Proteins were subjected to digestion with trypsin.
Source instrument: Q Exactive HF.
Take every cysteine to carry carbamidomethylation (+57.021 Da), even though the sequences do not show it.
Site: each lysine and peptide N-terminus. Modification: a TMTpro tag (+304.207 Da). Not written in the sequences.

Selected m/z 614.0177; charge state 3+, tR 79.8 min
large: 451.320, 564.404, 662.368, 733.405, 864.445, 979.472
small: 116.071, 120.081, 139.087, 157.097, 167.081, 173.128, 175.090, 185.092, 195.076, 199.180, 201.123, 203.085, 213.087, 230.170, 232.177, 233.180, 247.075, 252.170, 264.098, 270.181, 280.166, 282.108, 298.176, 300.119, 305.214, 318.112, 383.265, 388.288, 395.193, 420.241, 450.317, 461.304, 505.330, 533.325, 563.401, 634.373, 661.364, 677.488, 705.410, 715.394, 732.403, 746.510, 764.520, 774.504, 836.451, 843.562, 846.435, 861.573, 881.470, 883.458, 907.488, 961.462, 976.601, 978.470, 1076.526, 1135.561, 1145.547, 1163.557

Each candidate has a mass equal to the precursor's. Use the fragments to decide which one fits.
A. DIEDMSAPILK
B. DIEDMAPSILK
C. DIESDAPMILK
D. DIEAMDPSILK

Selected: D, DIEAMDPSILK. Ion types: b and y; matched: 7 for A, 11 for B, 8 for C and 14 for D.

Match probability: 0.99
What each peak is: {"y2+": 564.40, "b6+": 979.47, "b4+": 733.41, "y1+": 451.32, "b3+": 662.37, "b5+": 864.45, "b8-H2O+": 1145.55, "y5+": 861.57, "y4+": 764.52, "b2+": 533.33, "b1+": 420.24, "internal-PS": 185.09, "y3+": 677.49, "internal-PS-H2O": 167.08, "internal-DPS-H2O": 282.11, "internal-PS-CO": 157.10, "internal-PSI-H2O": 280.17, "internal-MD": 247.08, "internal-PSI": 298.18, "b8+": 1163.56, "internal-AMD": 318.11, "a4+": 705.41, "a3+": 634.37, "intact tag": 305.21, "a5+": 836.45, "internal-DPS": 300.12, "b6-H2O+": 961.46, "b4-H2O+": 715.39, "internal-AM-CO": 175.09, "internal-SI-CO": 173.13, "a2+": 505.33, "internal-AM": 203.09, "y4-H2O+": 746.51, "internal-DP": 213.09, "y5-H2O+": 843.56, "y6+": 976.60, "b7+": 1076.53, "b5-H2O+": 846.44, "internal-SI": 201.12, "a8+": 1135.56}